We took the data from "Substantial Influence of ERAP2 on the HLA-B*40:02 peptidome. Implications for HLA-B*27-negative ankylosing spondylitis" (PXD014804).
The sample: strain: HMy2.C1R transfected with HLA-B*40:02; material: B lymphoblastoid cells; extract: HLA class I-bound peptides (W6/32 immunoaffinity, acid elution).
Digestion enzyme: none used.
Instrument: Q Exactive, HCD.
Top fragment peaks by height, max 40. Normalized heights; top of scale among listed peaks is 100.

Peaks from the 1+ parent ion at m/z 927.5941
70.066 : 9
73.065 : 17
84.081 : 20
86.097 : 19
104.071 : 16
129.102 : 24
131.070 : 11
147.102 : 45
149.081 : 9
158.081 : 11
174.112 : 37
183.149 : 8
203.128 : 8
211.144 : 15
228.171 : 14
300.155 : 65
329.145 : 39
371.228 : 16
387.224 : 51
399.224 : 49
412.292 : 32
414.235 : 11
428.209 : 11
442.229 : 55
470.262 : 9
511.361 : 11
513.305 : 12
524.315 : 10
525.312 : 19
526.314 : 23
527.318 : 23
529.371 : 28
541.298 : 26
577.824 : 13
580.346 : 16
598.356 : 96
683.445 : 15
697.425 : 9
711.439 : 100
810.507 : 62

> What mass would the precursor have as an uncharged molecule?
926.587 Da, where the mass equals 1 times (m/z − 1.00728).

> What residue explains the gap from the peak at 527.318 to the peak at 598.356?
The gap comes to 71.038. The residue that fits is alanine (A), residue mass 71.037.

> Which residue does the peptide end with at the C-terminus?
V (valine).

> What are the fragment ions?
* 529.371 = y5
* 300.155 = b3
* 399.224 = b4
* 527.318 = b5
* 598.356 = b6
* 711.439 = b7
* 810.507 = b8
* 580.346 = b6-H2O
* 371.228 = a4
* 683.445 = a7
* 228.171 = internal-VK
* 412.292 = internal-LVKA
* 84.081 = Imm-K-NH3
* 86.097 = Imm-L/I

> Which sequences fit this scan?
GELVKAIVV
P(correct): 90%

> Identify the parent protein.
Polyamine-transporting ATPase 13A3 (ATP13A3, Q9H7F0), residues 373 to 381.

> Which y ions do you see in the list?
y5.